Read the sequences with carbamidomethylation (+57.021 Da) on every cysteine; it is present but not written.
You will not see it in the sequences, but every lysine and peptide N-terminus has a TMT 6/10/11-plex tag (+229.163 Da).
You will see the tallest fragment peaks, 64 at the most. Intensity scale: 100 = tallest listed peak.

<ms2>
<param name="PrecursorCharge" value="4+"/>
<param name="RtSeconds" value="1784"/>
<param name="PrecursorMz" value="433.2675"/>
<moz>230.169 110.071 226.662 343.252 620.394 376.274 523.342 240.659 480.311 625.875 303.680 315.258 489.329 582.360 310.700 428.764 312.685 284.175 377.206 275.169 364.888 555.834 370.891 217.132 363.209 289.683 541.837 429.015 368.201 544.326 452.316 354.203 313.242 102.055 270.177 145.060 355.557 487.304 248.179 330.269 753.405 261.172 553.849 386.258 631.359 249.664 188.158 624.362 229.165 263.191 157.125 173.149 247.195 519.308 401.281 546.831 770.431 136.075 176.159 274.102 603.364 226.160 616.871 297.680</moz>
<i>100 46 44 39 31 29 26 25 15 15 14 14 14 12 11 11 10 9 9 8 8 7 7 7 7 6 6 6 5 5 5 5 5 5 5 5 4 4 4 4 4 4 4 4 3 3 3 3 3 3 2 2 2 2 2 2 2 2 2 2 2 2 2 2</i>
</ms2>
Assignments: 230.169 -> intact tag, 110.071 -> Imm-H, 343.252 -> b1, 620.394 -> y3, 376.274 -> y1, 523.342 -> y2, 240.659 -> b2^2, 480.311 -> b2, 625.875 -> y7^2, 303.680 -> b4-H2O^2, 315.258 -> a1, 489.329 -> y4^2, 582.360 -> y6^2, 310.700 -> y3^2, 428.764 -> precursor-H2O^4, 312.685 -> b4^2, 284.175 -> b3^2, 377.206 -> b5^2, 275.169 -> b3-H2O^2, 555.834 -> b6^2, 370.891 -> b6^3, 429.015 -> precursor-NH3^4, 368.201 -> b5-H2O^2, 544.326 -> internal GEK, 452.316 -> a2, 102.055 -> Imm-E, 145.060 -> internal SG, 487.304 -> internal EK, 753.405 -> b5, 553.849 -> y5^2, 631.359 -> internal SGEK, 624.362 -> b4, 546.831 -> b6-H2O^2, 274.102 -> internal SGE, 603.364 -> y3-NH3, 616.871 -> y7-H2O^2
Peptide call: LHSGEKPFK [very likely, 95%]
Mods: only the fixed ones; Monoisotopic mass: 1729.0495 Da; Matched intensity: 78%; Residues whose order the peaks leave open: none

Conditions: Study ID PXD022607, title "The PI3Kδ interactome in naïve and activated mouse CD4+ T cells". The sample analysed here came from Mus musculus. Experimental condition: material: CD4+ T cell blasts; extract: streptavidin affinity purification; mixed: p110δ-AviTag vs control pull-down, unstimulated vs TCR-stimulated. Cleaved with trypsin. Setup: Q Exactive Plus, HCD.